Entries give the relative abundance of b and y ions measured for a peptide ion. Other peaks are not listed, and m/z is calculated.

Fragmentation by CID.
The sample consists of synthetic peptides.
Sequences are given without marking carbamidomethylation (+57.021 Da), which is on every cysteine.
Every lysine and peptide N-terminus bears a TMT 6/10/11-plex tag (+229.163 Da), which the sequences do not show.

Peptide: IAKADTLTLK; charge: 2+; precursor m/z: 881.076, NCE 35
1418.90(7) <y9>,
1385.88(42) <b9>,
1347.86(18) <y8>,
1272.79(9) <b8>,
1171.75(14) <b7>,
1058.66(11) <b6>,
990.60(19) <y7>,
957.61(100) <b5>,
919.57(27) <y6>,
842.59(42) <b4>,
804.54(91) <y5>,
771.55(28) <b3>,
709.95(27) <y9(2+)>,
703.49(22) <y4>,
693.44(23) <b9(2+)>,
674.43(17) <y8(2+)>,
636.90(20) <b8(2+)>,
590.41(24) <y3>,
586.38(15) <b7(2+)>,
529.83(2) <b6(2+)>,
489.36(22) <y2>,
479.31(19) <b5(2+)>,
414.29(23) <b2>,
376.28(72) <y1>,
343.25(4) <b1>

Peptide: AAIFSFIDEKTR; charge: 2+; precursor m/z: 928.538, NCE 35
1681.96(5) <b11>,
1580.91(1) <b10>,
1555.87(14) <y11>,
1484.83(13) <y10>,
1371.75(37) <y9>,
1224.68(32) <y8>,
1223.65(9) <b9>,
1137.65(15) <y7>,
1094.61(81) <b8>,
990.58(11) <y6>,
979.58(10) <b7>,
877.49(14) <y5>,
866.50(13) <b6>,
841.48(12) <b11(2+)>,
790.96(4) <b10(2+)>,
778.44(6) <y11(2+)>,
762.47(100) <y4>,
742.92(3) <y10(2+)>,
719.43(15) <b5>,
686.38(3) <y9(2+)>,
633.42(19) <y3>,
632.40(21) <b4>,
612.84(2) <y8(2+)>,
569.33(1) <y7(2+)>,
485.33(34) <b3>,
372.24(29) <b2>,
301.21(13) <b1>

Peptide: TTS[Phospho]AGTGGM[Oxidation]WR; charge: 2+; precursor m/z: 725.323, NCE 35
1275.53(8) <b10>,
1119.43(4) <y10>,
1089.45(4) <b9>,
1018.38(6) <y9>,
942.41(2) <b8>,
885.39(3) <b7>,
851.38(57) <y8>,
828.37(1) <b6>,
780.35(23) <y7>,
670.30(6) <b4>,
622.28(100) <y5>,
599.26(12) <b3>,
565.26(6) <y4>,
560.22(1) <y10(2+)>,
508.23(4) <y3>,
432.27(8) <b2>,
362.17(1) <y6(2+)>,
361.20(7) <y2>,
331.22(7) <b1>

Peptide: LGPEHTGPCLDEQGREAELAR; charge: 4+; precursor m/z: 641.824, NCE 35
969.96(3) <y17(2+)>,
921.50(5) <b7>,
901.48(88) <y8>,
864.48(3) <b6>,
850.90(63) <y15(2+)>,
844.46(1) <y7>,
832.40(3) <b13(2+)>,
822.39(89) <y14(2+)>,
797.39(17) <b20(3+)>,
773.87(10) <y13(2+)>,
768.37(42) <b12(2+)>,
763.43(29) <b5>,
741.35(7) <y20(3+)>,
736.02(24) <b18(3+)>,
703.85(45) <b11(2+)>,
693.85(16) <y12(2+)>,
688.36(8) <y6>,
669.32(4) <b16(3+)>,
646.34(4) <b10(2+)>,
637.31(19) <y11(2+)>,
626.37(100) <b4>,
601.29(48) <y16(3+)>,
589.79(4) <b9(2+)>,
579.80(78) <y10(2+)>,
567.61(19) <y15(3+)>,
559.32(7) <y5>,
548.60(42) <y14(3+)>,
516.25(4) <y13(3+)>,
515.28(57) <y9(2+)>,
509.78(4) <b8(2+)>,
497.33(7) <b3>,
488.28(3) <y4>,
462.90(1) <y12(3+)>,
461.25(25) <b7(2+)>,
451.25(4) <y8(2+)>,
432.74(42) <b6(2+)>,
400.28(10) <b2>,
382.22(54) <b5(2+)>,
359.24(15) <y3>,
343.25(3) <b1>

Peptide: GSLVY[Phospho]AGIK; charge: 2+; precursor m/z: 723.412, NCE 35
1159.63(20) <y8>,
1072.60(26) <y7>,
1070.55(96) <b8>,
959.52(71) <y6>,
957.46(39) <b7>,
900.44(30) <b6>,
860.45(60) <y5>,
829.41(31) <b5>,
617.42(47) <y4>,
586.38(66) <b4>,
546.38(39) <y3>,
489.36(31) <y2>,
487.31(53) <b3>,
376.28(100) <y1>,
374.22(43) <b2>,
287.19(14) <b1>

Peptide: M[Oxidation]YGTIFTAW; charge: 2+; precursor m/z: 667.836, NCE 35
1130.58(100) <b8>,
1059.54(50) <b7>,
958.49(58) <b6>,
811.42(83) <b5>,
698.34(17) <b4>,
637.33(17) <y5>,
524.25(50) <y4>,
377.18(25) <y3>,
276.13(25) <y2>,
205.10(17) <y1>

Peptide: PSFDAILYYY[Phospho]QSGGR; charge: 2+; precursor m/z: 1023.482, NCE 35
1871.85(4) <b14>,
1757.80(1) <b12>,
1719.74(3) <y14>,
1670.77(9) <b11>,
1632.71(2) <y13>,
1542.71(3) <b10>,
1485.64(7) <y12>,
1370.61(46) <y11>,
1299.58(17) <y10>,
1186.49(30) <y9>,
1136.62(22) <b8>,
1073.41(24) <y8>,
973.56(100) <b7>,
910.35(31) <y7>,
860.47(38) <b6>,
816.86(10) <y13(2+)>,
747.39(28) <b5>,
676.35(57) <b4>,
650.29(3) <y10(2+)>,
593.75(3) <y9(2+)>,
561.32(5) <b3>,
504.25(3) <y5>,
414.26(6) <b2>,
376.19(28) <y4>,
327.22(1) <b1>

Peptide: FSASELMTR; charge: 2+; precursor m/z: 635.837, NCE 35
1096.55(28) <b8>,
995.51(45) <b7>,
894.43(66) <y8>,
864.47(70) <b6>,
807.40(20) <y7>,
751.38(100) <b5>,
736.37(14) <y6>,
649.33(4) <y5>,
622.34(17) <b4>,
535.31(15) <b3>,
520.29(83) <y4>,
464.27(16) <b2>,
407.21(8) <y3>,
377.24(22) <b1>,
276.17(3) <y2>

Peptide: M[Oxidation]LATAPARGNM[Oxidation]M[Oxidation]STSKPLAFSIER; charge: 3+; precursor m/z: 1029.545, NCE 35
1456.76(3) <b23(2+)>,
1355.71(2) <y23(2+)>,
1299.17(1) <y22(2+)>,
1263.65(1) <y21(2+)>,
1177.61(1) <y19(2+)>,
987.01(100) <y15(2+)>,
932.52(1) <y8>